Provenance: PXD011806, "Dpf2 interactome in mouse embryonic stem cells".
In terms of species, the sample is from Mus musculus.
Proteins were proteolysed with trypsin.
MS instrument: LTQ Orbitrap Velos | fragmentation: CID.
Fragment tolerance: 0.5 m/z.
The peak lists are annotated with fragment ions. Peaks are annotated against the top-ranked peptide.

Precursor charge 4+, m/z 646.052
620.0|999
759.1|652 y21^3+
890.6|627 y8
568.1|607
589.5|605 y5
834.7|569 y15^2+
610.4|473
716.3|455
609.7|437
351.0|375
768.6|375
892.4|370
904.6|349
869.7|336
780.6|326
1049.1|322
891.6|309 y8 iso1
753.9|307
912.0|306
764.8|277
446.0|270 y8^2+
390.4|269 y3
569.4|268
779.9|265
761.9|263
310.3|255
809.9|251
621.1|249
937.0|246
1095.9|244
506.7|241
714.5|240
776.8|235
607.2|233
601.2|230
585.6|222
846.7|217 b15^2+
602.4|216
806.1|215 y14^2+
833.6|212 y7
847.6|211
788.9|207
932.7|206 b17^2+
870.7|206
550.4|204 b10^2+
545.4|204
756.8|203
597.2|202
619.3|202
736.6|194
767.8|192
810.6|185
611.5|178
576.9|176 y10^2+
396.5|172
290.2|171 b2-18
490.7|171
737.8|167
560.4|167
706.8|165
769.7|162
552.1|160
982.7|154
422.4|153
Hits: {"[+42.0106]-HQGVM[+15.9949]VGM[+15.9949]GQKDSYVGDEAQSKR": "95%"}
Modifications: acetylation on the N-terminus, oxidation on M5 and oxidation on M8; Monoisotopic mass: 2580.1697 Da; Matched intensity: 26%; Backbone bonds with an ion: 10 of 22; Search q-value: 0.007